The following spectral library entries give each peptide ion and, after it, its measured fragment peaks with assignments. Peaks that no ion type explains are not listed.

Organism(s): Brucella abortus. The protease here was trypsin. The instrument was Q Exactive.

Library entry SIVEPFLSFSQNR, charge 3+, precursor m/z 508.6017
mass:120.081 | ab:968 | label:F immonium
mass:173.129 | ab:937 | label:a2
mass:175.120 | ab:197 | label:y1
mass:201.124 | ab:446 | label:b2
mass:229.119 | ab:90 | label:int VE
mass:289.162 | ab:57 | label:y2
mass:300.191 | ab:67 | label:b3
mass:326.172 | ab:65 | label:int VEP
mass:358.214 | ab:60 | label:int PFL
mass:429.236 | ab:83 | label:b4
mass:445.248 | ab:66 | label:int PFLS
mass:487.231 | ab:63 | label:y4-NH3
mass:504.254 | ab:749 | label:y4
mass:651.321 | ab:486 | label:y5
mass:738.356 | ab:1000 | label:y6
mass:851.445 | ab:343 | label:y7
mass:998.501 | ab:62 | label:y8
mass:1095.558 | ab:91 | label:y9
Assignment confidence: 0.99

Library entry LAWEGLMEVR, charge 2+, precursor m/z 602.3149
mass:157.134 | ab:191 | label:a2
mass:159.091 | ab:964 | label:W immonium
mass:175.120 | ab:195 | label:y1
mass:185.129 | ab:55 | label:b2
mass:230.130 | ab:31 | label:int AW-CO
mass:258.124 | ab:35 | label:int AW
mass:274.188 | ab:238 | label:y2
mass:288.135 | ab:42 | label:int WE-CO
mass:316.130 | ab:119 | label:int WE
mass:371.211 | ab:87 | label:b3
mass:501.743 | ab:36 | label:y8-NH3^2
mass:534.270 | ab:200 | label:y4
mass:647.354 | ab:106 | label:y5
mass:704.377 | ab:1000 | label:y6
mass:815.406 | ab:133 | label:y7-H2O
mass:833.420 | ab:678 | label:y7
mass:1019.508 | ab:418 | label:y8
mass:1090.530 | ab:207 | label:y9
Assignment confidence: 0.99